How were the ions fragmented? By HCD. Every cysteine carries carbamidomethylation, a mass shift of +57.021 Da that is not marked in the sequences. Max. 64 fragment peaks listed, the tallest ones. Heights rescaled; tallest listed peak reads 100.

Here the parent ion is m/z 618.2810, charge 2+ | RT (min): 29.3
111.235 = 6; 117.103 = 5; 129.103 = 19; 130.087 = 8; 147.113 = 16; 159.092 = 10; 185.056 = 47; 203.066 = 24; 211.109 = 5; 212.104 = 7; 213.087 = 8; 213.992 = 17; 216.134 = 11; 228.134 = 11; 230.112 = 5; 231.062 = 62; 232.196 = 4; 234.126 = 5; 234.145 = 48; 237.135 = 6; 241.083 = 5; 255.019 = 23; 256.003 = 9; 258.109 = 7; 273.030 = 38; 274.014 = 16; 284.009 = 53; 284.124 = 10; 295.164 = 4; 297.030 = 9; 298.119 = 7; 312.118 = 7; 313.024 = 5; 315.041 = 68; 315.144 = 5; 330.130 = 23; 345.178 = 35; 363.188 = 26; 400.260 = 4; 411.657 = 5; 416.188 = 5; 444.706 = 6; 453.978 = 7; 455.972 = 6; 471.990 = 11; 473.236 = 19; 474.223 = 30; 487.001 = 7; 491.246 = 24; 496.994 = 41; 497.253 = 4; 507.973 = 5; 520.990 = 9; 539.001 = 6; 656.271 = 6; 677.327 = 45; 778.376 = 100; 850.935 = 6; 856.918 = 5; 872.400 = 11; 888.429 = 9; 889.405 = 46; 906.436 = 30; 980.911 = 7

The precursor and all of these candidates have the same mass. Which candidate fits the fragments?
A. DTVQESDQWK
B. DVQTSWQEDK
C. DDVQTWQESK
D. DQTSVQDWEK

The answer is DDVQTWQESK, option C. Ion matches (b and y): 1 for A, 1 for B, 9 for C and 1 for D.

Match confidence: very high
Fragment assignments:
* 129.10 = y(1)-18
* 130.09 = y(1)-17
* 147.11 = y(1)
* 159.09 = imm. W
* 203.07 = a(2)
* 212.10 = QT-18 internal
* 216.13 = y(2)-18
* 228.13 = VQ internal
* 230.11 = QT internal
* 231.06 = b(2)
* 234.15 = y(2)
* 258.11 = QE internal
* 312.12 = b(3)-18
* 315.14 = WQ internal
* 330.13 = b(3)
* 345.18 = y(3)-18
* 363.19 = y(3)
* 473.24 = y(4)-18
* 474.22 = y(4)-17
* 491.25 = y(4)
* 677.33 = y(5)
* 778.38 = y(6)
* 888.43 = y(7)-18
* 889.41 = y(7)-17
* 906.44 = y(7)